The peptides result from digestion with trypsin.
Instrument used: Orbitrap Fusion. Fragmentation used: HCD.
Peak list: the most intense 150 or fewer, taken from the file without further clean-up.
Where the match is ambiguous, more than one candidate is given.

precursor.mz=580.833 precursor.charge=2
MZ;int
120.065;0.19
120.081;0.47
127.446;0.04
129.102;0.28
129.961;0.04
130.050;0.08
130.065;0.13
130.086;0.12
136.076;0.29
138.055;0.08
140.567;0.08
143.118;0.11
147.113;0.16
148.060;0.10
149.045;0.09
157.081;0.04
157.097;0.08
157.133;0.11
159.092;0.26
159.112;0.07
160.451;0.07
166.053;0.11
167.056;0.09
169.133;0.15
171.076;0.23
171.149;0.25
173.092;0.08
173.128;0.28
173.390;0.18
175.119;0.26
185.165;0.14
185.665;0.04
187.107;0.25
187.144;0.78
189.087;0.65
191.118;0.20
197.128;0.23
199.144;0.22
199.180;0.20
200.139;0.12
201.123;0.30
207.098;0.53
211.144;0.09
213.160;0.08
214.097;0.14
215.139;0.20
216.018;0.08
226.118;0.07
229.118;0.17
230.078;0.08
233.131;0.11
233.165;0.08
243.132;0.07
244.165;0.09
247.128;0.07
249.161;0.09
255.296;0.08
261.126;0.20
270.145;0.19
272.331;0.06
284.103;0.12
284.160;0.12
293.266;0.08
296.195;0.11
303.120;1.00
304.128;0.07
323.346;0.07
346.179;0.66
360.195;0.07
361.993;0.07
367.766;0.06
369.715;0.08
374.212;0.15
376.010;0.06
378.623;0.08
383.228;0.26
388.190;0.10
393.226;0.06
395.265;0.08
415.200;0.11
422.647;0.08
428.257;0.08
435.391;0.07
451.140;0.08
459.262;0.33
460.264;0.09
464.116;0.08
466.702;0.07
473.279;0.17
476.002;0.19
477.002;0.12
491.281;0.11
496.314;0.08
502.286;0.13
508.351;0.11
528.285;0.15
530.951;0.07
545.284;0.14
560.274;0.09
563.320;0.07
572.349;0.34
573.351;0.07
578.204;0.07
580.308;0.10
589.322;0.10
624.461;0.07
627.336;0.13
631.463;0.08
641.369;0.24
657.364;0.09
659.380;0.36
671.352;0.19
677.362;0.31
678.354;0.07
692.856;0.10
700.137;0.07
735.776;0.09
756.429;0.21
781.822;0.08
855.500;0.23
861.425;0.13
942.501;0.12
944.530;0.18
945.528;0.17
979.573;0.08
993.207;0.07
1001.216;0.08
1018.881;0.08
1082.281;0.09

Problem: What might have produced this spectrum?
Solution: VVM[Oxidation]LLSPVVST - confident

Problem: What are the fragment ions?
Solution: 120.065 is y1+, 207.098 is y2+, 502.286 is y5+, 589.322 is y6+, 199.144 is b2+, 346.179 is b3+, 459.262 is b4+, 572.349 is b5+, 659.380 is b6+, 756.429 is b7+, 855.500 is b8+, 189.087 is y2-H2O+, 395.265 is b4-CH4SO+, 508.351 is b5-CH4SO+, 641.369 is b6-H2O+, 171.149 is a2+, 284.160 is int SPV, 296.195 is int PVV, 360.195 is int VM[Oxidation]L, 374.212 is int M[Oxidation]LL, 383.228 is int SPVV, 473.279 is int VM[Oxidation]LL, 460.264 is b4+ 13C, 573.351 is b5+ 13C